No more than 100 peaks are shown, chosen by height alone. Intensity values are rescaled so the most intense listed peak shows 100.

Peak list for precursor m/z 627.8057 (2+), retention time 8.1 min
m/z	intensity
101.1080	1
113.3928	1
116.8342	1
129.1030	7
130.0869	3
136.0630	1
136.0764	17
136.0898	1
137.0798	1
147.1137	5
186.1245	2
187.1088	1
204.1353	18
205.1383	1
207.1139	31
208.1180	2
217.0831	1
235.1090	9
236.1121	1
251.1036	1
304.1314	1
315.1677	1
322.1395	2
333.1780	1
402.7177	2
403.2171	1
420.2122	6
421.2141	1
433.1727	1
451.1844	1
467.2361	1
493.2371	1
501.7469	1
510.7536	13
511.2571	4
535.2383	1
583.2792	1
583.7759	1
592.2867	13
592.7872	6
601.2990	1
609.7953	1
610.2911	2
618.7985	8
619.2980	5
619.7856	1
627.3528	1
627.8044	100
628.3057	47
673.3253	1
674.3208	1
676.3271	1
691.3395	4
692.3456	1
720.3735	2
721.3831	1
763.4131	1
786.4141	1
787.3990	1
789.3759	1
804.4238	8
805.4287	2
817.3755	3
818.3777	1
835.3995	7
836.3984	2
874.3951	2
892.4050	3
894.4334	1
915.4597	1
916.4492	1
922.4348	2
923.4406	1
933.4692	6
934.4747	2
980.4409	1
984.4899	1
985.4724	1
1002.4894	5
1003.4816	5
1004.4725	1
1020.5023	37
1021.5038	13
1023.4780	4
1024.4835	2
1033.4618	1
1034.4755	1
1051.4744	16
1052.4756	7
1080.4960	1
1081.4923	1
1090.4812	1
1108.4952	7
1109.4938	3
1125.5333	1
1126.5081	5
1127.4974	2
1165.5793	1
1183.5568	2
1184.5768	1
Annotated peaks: y1 +K (147.11), y2 +G (204.14), y3 +E (333.18), y4 +S (420.21), y5 +D (535.24), y6 +R (691.34), y7 +I (804.42), y7^2+ (402.72), y8 +E (933.47), y8^2+ (467.24), y9 +S (1020.50), y9^2+ (510.75), y10 +Y (1183.56), y10^2+ (592.29), b2 +AY (235.11), b3 +S (322.14), b4 +E (451.18), b6 +IR (720.37), b7 +D (835.40), b8 +S (922.43), b9 +E (1051.47), b10 +G (1108.50), y1-H2O (129.10), y1-NH3 (130.09), y2-H2O (186.12), y2-NH3 (187.11), y3-H2O (315.17), y6-H2O (673.33), y7-H2O (786.41), y7-NH3 (787.40), y8-H2O (915.46), y8-NH3 (916.45), y9-H2O (1002.49), y9-H2O^2+ (501.75), y10-H2O^2+ (583.28), b3-H2O (304.13), b4-H2O (433.17), b9-H2O (1033.46), b10-H2O (1090.48), a2 (207.11), a8 (894.43), a9 (1023.48), a10 (1080.50), precursor-H2O^2+ (618.80), precursor^2+ (627.80), int(SE) (217.08), int(YS) (251.10), Imm-K (101.11), Imm-Y (136.08), Imm-Y M+1 (137.08), y2 M+1 (205.14), a2 M+1 (208.12), b2 M+1 (236.11), y7^2+ M+1 (403.22), y4 M+1 (421.21), y9^2+ M+1 (511.26), y10-H2O^2+ M+1 (583.78), y10^2+ M+1 (592.79), precursor-H2O^2+ M+1 (619.30), precursor^2+ M+1 (628.31), y6 M+1 (692.35), b6 M+1 (721.38), y7 M+1 (805.43), b7 M+1 (836.40), b8 M+1 (923.44), y8 M+1 (934.47), y9 M+1 (1021.50), a9 M+1 (1024.48), b9 M+1 (1052.48), a10 M+1 (1081.49), b10 M+1 (1109.49)
Candidates:
1. AYSEIRDSEGK: 99%
Monoisotopic mass: 1253.5888 Da
Precursor error: +6.4 ppm
Cleavages seen: 10 of 10
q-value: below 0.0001
Observed mass: 1253.597 Da

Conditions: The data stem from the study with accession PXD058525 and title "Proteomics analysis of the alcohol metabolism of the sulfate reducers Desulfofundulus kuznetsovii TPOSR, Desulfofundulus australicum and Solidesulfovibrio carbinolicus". Sample details: material: cells; genotype: wild type; treatment: electron donor: ethanol; dose: 20 mM; medium: sulfate basal medium with cobalt and vitamin B12; time: mid-exponential phase. Digestion was done with trypsin. Instrument and fragmentation method: Orbitrap Exploris 480, HCD.